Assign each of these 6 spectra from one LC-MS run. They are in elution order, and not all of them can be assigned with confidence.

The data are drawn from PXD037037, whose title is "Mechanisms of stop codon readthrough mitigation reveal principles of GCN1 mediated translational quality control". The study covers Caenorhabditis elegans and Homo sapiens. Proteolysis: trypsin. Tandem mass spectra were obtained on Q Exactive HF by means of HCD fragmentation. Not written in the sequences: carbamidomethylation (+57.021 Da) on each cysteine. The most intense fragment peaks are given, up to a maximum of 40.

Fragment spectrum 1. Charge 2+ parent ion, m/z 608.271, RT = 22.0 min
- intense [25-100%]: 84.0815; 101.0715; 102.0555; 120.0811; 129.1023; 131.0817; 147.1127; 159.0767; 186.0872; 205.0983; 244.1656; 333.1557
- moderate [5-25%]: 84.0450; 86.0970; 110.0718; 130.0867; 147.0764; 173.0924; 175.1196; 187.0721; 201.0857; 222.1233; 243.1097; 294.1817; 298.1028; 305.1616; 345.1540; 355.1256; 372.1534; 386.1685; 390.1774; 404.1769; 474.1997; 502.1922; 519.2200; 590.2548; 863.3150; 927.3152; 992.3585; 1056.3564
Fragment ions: none
Call: none found

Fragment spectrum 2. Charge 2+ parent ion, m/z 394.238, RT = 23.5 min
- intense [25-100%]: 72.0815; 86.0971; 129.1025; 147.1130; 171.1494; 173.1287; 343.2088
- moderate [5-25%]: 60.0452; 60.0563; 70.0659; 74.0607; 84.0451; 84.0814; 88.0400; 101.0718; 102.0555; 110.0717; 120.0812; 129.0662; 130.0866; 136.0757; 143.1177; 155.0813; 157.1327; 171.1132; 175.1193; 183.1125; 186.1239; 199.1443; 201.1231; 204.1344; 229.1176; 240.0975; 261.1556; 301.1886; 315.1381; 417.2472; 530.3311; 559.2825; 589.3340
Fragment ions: {"147.11": "y1", "261.16": "y2", "589.33": "y6", "199.14": "b2", "129.10": "y1-H2O", "130.09": "y1-NH3", "171.15": "a2", "143.12": "int VA-CO", "171.11": "int VA", "60.05": "imm. S", "72.08": "imm. V", "84.08": "imm. K-NH3", "86.10": "imm. L/I"}
Call: VVASGLNK
Est. probability: 0.40

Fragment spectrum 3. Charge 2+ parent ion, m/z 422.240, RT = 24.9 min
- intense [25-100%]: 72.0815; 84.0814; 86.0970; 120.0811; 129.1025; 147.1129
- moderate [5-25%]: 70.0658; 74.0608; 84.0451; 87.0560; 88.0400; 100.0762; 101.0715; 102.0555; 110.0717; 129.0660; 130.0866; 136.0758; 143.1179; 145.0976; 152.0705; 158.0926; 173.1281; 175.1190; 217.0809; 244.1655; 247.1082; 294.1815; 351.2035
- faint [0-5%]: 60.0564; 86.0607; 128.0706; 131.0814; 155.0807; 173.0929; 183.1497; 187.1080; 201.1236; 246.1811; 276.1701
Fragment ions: none
Call: not identified

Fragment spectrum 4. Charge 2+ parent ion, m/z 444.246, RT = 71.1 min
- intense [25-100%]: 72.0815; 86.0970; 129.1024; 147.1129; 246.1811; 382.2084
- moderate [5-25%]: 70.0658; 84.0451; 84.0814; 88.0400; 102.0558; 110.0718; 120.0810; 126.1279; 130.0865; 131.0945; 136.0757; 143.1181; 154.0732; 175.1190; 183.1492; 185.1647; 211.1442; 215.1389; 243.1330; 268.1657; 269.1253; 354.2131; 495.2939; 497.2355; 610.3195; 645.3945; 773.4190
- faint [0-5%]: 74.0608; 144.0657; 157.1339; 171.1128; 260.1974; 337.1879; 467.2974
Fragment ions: {"147.11": "y1", "246.18": "y2", "129.10": "y1-H2O", "130.09": "y1-NH3", "74.06": "a1", "70.07": "imm. P", "72.08": "imm. V", "84.08": "imm. K-NH3", "88.04": "imm. D"}
Call: TDPVTGAVK
Est. probability: 0.50

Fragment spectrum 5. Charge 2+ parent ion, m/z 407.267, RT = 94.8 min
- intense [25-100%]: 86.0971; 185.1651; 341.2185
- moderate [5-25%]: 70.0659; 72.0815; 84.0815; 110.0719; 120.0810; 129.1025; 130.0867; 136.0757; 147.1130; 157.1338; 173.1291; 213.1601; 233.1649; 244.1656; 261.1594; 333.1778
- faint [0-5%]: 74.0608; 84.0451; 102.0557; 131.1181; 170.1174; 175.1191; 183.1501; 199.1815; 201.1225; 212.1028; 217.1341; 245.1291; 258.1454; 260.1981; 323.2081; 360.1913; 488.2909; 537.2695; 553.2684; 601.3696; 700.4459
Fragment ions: {"147.11": "y1", "244.17": "y2", "341.22": "y3", "488.29": "y4", "601.37": "y5", "700.45": "y6", "213.16": "b2", "129.10": "y1-H2O", "130.09": "y1-NH3", "323.21": "y3-H2O", "185.17": "a2", "217.13": "int FP-CO", "233.16": "int IF-CO", "245.13": "int FP", "261.16": "int IF", "70.07": "imm. P", "72.08": "imm. V", "84.08": "imm. K-NH3", "86.10": "imm. L/I", "120.08": "imm. F"}
Call: IVIFPPK
Est. probability: 0.95
Formula: C42H68N8O8
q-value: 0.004

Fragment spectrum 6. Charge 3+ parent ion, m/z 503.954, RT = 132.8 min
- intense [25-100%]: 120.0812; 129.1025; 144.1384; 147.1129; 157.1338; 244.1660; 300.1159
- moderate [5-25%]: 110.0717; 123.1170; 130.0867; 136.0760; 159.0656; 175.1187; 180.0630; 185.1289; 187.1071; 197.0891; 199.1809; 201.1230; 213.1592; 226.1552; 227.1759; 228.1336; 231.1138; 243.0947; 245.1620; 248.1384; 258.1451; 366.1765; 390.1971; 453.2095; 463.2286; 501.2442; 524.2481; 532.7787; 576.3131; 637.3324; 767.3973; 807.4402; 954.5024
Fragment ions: {"147.11": "y1", "244.17": "y2", "767.40": "y7", "185.13": "b2", "129.10": "y1-H2O", "130.09": "y1-NH3", "226.16": "y2-H2O", "157.13": "a2", "366.18": "int HLD", "453.21": "int SHLD", "463.23": "int HLDP", "110.07": "imm. H", "120.08": "imm. F"}
Call: ALQFGLLASHLDPK
Est. probability: 0.75